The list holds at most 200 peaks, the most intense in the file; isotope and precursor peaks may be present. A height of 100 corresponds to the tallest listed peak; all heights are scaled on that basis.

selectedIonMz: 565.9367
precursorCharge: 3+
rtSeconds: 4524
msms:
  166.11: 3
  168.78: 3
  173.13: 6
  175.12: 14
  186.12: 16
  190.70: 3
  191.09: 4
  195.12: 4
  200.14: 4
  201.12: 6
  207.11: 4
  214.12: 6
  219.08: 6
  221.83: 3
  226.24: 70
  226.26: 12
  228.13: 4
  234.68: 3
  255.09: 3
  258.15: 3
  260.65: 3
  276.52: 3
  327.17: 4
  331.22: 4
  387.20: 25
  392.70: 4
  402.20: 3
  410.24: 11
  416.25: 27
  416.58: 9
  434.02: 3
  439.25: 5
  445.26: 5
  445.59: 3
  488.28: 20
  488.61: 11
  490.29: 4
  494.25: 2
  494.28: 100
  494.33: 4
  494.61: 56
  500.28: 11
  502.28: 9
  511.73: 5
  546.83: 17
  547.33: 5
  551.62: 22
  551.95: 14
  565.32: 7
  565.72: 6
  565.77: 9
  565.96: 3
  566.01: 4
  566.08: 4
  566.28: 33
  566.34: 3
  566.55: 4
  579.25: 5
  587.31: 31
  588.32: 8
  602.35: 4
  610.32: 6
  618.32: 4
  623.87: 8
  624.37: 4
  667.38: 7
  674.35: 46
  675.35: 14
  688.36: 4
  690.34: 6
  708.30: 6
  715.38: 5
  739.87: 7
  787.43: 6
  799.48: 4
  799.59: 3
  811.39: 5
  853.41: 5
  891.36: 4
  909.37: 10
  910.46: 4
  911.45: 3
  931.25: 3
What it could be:
1) VQS[Phospho]LAESNLSSLPDR, 0.98
Theoretical neutral mass: 1694.7876 Da | Precursor mass error: +0.4 ppm | Share of listed intensity explained: 25% | Bond coverage: 9 of 14 | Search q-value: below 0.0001 | Neutral mass: 1694.788 Da
Ion assignments: 175.12 -> y1, 200.14 -> a2, 228.13 -> b2, 387.20 -> y3, 402.20 -> SNLS internal, 410.24 -> b4-H3PO4, 500.28 -> y4, 579.25 -> b5, 587.31 -> y5, 588.32 -> y5+i, 610.32 -> b6-H3PO4, 674.35 -> y6, 675.35 -> y6+i, 708.30 -> b6, 787.43 -> y7, 811.39 -> b8-H3PO4, 891.36 -> b8-H2O, 909.37 -> b8

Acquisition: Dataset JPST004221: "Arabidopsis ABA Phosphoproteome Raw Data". Biological source: Arabidopsis thaliana. Recorded for this sample: strain: Col-0; genotype: wild type; material: root; treatment: abscisic acid (ABA); dose: 50 µM; time: 0 min; extract: phosphopeptide enrichment (HAMMOC). Peptides were generated by digestion with trypsin. Run on Q Exactive, fragmented with HCD.